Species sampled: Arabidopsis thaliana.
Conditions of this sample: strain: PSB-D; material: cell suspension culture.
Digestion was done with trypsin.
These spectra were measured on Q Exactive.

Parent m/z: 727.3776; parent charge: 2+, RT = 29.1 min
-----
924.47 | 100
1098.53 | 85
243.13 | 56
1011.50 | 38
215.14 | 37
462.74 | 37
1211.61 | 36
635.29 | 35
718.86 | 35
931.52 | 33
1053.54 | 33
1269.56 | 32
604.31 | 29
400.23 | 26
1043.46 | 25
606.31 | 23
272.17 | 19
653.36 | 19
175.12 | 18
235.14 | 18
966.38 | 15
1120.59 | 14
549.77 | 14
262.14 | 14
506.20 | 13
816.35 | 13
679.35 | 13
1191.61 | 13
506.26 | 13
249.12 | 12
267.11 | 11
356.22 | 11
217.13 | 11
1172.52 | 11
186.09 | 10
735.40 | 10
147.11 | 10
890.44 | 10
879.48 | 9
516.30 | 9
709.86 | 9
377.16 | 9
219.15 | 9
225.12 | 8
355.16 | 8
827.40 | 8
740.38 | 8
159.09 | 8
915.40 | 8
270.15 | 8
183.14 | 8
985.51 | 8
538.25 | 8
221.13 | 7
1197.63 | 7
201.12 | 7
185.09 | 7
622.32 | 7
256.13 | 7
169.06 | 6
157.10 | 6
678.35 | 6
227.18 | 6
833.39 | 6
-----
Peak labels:
175.12: y1+ +R
272.17: y2+ +P
516.30: y4+ +ML
653.36: y5+ +H
740.38: y6+ +S
924.47: y8+ +PS
462.74: y8++
1011.50: y9+ +S
506.26: y9++
1098.53: y10+ +S
549.77: y10++
1211.61: y11+ +I
606.31: y11++
243.13: b2+ +LE
356.22: b3+ +I
215.14: a2+
718.86: precursor-NH3++
157.10: int(SP-CO)
185.09: int(SP)
201.12: int(IS)
Ranked matches:
* LEISSPSSHMLPR (0.99)
Calculated monoisotopic mass: 1452.7395 Da; Mass error: +0.8 ppm; Intensity explained: 50%; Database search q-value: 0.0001; Observed mass: 1452.741 Da; Order taken from the database: L1-E2, P6-S7, M10-L11